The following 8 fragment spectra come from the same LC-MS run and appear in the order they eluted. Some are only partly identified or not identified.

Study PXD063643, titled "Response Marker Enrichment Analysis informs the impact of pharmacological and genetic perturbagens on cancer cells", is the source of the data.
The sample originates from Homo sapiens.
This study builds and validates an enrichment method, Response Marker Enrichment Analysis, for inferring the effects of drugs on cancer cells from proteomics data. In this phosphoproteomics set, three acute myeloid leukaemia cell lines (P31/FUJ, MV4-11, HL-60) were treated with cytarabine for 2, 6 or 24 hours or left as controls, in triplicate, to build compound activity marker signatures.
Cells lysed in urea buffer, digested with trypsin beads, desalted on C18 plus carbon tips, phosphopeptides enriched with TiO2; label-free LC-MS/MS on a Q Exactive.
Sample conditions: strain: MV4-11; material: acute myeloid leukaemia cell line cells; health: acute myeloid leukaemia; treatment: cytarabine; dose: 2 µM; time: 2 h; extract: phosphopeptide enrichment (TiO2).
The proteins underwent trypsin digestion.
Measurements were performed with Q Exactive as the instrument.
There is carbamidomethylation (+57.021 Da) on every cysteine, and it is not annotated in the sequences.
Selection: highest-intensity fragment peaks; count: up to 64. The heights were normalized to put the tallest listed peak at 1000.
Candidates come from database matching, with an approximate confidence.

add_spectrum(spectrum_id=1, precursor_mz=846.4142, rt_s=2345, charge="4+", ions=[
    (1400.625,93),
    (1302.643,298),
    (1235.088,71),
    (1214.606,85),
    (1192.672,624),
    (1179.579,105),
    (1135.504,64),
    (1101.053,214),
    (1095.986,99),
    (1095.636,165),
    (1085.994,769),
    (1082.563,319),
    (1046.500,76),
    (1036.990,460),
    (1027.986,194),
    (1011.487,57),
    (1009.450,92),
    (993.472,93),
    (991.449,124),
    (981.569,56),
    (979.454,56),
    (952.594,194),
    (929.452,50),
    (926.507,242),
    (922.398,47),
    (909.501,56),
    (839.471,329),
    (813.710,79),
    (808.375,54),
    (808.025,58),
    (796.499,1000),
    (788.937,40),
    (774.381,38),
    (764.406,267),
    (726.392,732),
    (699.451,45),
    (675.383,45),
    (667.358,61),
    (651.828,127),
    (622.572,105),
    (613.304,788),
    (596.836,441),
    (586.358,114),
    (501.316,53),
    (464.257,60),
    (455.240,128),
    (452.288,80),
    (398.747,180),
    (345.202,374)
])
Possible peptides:
1. RGAAAADLLSSSPESQHGGTQS(ph)PGGGQPLLQPTK with an M+2 precursor: 45%
2. RGAAAADLLSSS(ph)PESQHGGTQSPGGGQPLLQPTK with an M+2 precursor: 30%
3. RGAAAADLLSS(ph)SPESQHGGTQSPGGGQPLLQPTK with an M+2 precursor: 5%
Same sequence; the site is what is uncertain.
From protein: Tyrosine-protein phosphatase non-receptor type 23 (PTPN23, Q9H3S7)
Position in protein: 1112-1145
Fragment annotation under the best match:
398.747 → y7++
452.288 → internal QPLL
455.240 → b10-NH3++
586.358 → y5
596.836 → y12++
613.304 → b7
699.451 → y6
726.392 → b8
796.499 → y7
839.471 → b9
926.507 → b10
981.569 → y9
1011.487 → b21++
1027.986 → y20++
1082.563 → b12-H2O
1085.994 → b22-H2O++
1095.636 → y11
1192.672 → y12

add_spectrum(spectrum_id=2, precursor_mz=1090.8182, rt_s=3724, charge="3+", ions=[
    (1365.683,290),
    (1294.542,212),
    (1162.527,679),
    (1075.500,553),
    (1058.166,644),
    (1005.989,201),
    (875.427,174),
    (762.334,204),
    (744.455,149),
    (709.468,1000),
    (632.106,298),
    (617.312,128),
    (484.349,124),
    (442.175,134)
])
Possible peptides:
1. RDDFLDLAESPN(deam)ASDTECS(ph)DEIPLKVPR: 30%
2. RDDFLDLAESPNASDTECS(ph)DEIPLKVPR with an M+1 precursor: 10%
3. RDDFLDLAESPNAS(ph)DTECSDEIPLKVPR with an M+1 precursor: 10%
4. RDDFLDLAESPNASDT(ph)ECSDEIPLKVPR with an M+1 precursor: 5%
Fragment annotation under the best match:
617.312 → y10++
709.468 → y6
762.334 → b6
875.427 → b7
1058.166 → precursor-H3PO4+++
1075.500 → b9
1162.527 → b10

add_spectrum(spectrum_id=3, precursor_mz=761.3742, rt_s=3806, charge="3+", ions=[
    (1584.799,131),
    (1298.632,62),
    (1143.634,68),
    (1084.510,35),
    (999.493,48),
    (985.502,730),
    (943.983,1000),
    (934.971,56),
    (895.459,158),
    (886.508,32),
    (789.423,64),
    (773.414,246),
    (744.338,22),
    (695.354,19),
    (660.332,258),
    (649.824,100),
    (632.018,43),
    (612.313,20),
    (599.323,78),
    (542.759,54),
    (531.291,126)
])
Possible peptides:
1. TIT(ph)PPDRYDSLGLLELDQR: 98%
Formula: C96H157N26O36P
Calculated monoisotopic mass: 2281.0991 Da
From protein: RAC-beta serine/threonine-protein kinase (AKT2, P31751)
Position in protein: 449-467
Termini: one end was not made by the enzyme
Fragment annotation:
531.291 → y4
649.824 → b12-H3PO4++
660.332 → y5
773.414 → y6
789.423 → y13++
886.508 → y7
895.459 → y15++
934.971 → y16-H2O++
943.983 → y16++
985.502 → y17-H3PO4++
1143.634 → y10
1298.632 → b12-H3PO4

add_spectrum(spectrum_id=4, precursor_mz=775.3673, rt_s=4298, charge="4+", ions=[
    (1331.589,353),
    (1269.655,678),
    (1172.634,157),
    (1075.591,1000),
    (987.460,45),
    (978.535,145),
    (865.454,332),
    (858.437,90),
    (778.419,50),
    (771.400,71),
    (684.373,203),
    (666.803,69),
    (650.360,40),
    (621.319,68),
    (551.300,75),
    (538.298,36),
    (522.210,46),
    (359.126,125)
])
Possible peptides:
1. QIKT(ph)FAM(ox)KYSQAN(deam)MDAPPLSPYPFVR with an M+1 precursor: 20%
2. QIKTFAM(ox)KY(ph)SQANMDAPPLSPYPFVR with an M+2 precursor: 10%
3. QIKTFAM(ox)KYS(ph)QANMDAPPLSPYPFVR with an M+2 precursor: 10%
4. QIKT(ph)FAMKYSQANM(ox)DAPPLSPYPFVR with an M+2 precursor: 5%
Fragment annotation under the best match:
538.298 → y9++
778.419 → y6
865.454 → y7
978.535 → y8
1075.591 → y9
1172.634 → y10

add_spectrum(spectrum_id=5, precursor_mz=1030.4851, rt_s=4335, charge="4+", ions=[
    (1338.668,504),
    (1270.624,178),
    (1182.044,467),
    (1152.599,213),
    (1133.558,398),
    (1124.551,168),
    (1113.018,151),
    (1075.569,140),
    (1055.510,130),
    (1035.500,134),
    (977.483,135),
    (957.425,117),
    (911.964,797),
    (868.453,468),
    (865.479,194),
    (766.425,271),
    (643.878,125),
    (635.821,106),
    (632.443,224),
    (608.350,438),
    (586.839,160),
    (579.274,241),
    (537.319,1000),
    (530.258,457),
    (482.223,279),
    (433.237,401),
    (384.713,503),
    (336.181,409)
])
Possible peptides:
1. GS(ph)PPRPPPPPPLLGTVSS(ph)PSSS(ph)PTHLWTGEVSAAPPPAR: 35%
2. GS(ph)PPRPPPPPPLLGTVSS(ph)PSS(ph)SPTHLWTGEVSAAPPPAR: 10%
3. GS(ph)PPRPPPPPPLLGTVS(ph)SPSSS(ph)PTHLWTGEVSAAPPPAR: 5%
4. GS(ph)PPRPPPPPPLLGT(ph)VSSPSSS(ph)PTHLWTGEVSAAPPPAR: 5%
Same sequence; the site is what is uncertain.
Fragment annotation under the best match:
336.181 → b7-H3PO4++
384.713 → b8-H3PO4++
433.237 → b9-H3PO4++
482.223 → b9++
537.319 → y5
579.274 → b11++
586.839 → b12-H3PO4++
608.350 → y6
635.821 → b12++
766.425 → y8
865.479 → y9
977.483 → y18++
1055.510 → y20-H2O++
1113.018 → y21++
1152.599 → y12
1270.624 → b12
1338.668 → y13

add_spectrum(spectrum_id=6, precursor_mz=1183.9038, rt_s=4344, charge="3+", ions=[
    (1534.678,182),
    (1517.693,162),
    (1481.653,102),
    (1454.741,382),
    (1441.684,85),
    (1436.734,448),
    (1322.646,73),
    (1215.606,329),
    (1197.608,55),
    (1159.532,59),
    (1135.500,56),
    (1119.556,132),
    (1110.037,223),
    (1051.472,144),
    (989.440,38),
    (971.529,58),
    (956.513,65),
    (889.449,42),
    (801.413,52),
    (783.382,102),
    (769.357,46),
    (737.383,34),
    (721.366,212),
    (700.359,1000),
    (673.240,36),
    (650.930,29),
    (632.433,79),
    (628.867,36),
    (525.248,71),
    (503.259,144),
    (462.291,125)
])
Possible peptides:
1. GAMPPAPVPAGTPAPPGPATM(ox)MPDGTLGLT(ph)PPTTER with an M+2 precursor: 55%
Fragment annotation:
525.248 → b6
700.359 → y6
721.366 → b8
783.382 → y7-H3PO4
889.449 → b10
1051.472 → y9
1197.608 → b14-H2O
1215.606 → b14
1322.646 → y12
1436.734 → y14-H3PO4
1517.693 → y14-NH3
1534.678 → y14

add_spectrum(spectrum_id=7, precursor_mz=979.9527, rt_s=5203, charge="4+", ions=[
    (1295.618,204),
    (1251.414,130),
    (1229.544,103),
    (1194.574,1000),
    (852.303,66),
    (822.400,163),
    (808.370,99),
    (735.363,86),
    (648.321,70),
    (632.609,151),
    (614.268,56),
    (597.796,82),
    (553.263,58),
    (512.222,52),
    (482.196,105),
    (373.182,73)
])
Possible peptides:
1. GQYYGGS(ph)LPNVNQIGSGTM(ox)DLPFQTPFQSSGLDTSR with an M+1 precursor: 20%
2. GQYYGGSLPNVNQIGS(ph)GTM(ox)DLPFQTPFQSSGLDTSR with an M+1 precursor: 15%
3. GQYYGGSLPNVNQIGSGT(ph)M(ox)DLPFQTPFQSSGLDTSR with an M+1 precursor: 10%
Same sequence; the site is what is uncertain.
Fragment annotation under the best match:
512.222 → b4
597.796 → y11++
648.321 → y6
735.363 → y7
808.370 → b8-H3PO4
822.400 → y8
1194.574 → y11
1295.618 → y12

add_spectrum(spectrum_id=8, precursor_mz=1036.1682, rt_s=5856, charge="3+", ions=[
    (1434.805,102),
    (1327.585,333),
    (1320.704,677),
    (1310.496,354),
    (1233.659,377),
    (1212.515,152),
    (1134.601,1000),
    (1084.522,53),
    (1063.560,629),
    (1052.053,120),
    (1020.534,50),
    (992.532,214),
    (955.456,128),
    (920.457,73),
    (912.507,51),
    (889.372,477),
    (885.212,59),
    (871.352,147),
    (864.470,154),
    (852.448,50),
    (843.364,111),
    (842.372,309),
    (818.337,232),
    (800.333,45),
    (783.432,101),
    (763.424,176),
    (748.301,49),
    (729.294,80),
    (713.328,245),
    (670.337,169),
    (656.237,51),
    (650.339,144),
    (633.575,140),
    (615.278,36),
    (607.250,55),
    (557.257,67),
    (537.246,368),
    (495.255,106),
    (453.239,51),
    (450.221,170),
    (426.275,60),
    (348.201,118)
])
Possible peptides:
1. S(ph)MSETGTAAAP(ox)GVSSELLSVAAQTLLSSDTK with an M+1 precursor: 30%
2. S(ph)M(ox)SETGTAAAPGVSSELLSVAAQTLLSSDTK with an M+1 precursor: 20%
3. SM(ox)S(ph)ETGTAAAPGVSSELLSVAAQTLLSSDTK with an M+1 precursor: 15%
4. SM(ox)SETGT(ph)AAAPGVSSELLSVAAQTLLSSDTK with an M+1 precursor: 10%
Same sequence; the site is what is uncertain.
Fragment annotation under the best match:
450.221 → y4
537.246 → y5
650.339 → y6
763.424 → y7
818.337 → b9-H3PO4
864.470 → y8
889.372 → b10-H3PO4
992.532 → y9
1063.560 → y10
1134.601 → y11
1233.659 → y12
1320.704 → y13